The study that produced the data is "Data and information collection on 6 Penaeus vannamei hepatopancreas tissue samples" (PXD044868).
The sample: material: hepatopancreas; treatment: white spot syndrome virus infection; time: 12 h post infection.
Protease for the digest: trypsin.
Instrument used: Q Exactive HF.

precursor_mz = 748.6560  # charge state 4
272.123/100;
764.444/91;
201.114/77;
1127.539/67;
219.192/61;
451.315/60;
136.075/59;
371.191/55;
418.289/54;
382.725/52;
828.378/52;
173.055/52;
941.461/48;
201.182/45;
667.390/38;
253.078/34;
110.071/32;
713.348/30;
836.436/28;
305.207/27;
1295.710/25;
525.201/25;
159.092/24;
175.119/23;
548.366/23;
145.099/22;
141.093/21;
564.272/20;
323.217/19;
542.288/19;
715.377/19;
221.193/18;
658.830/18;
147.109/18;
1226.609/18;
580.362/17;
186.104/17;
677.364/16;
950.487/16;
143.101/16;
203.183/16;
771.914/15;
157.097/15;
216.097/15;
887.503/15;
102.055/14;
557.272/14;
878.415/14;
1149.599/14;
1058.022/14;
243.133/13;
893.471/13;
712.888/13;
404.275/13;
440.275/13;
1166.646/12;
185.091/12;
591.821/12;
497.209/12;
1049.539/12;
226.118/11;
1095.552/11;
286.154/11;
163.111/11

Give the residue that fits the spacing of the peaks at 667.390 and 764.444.
The residue matching the gap of 97.054 is proline (P), residue mass 97.053.

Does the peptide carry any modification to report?
Yes. Modification list: an iTRAQ 8-plex tag on K8 and an iTRAQ 8-plex tag on K21.

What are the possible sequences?
  SQDGHPFK[iTRAQ8plex]DILELDTNLPSEK[iTRAQ8plex]: confident, 99%

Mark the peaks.
102.055 E immonium
110.071 H immonium
216.097 b2
382.725 y4++
451.315 y1
497.209 a5
525.201 b5
580.362 y2
658.830 b9++
667.390 y3
715.377 b10++
764.444 y4
771.914 b11++
836.436 b12++
950.487 b14++
1049.539 b16-NH3++
1058.022 b16++

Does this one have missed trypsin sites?
1, C-terminal to K8.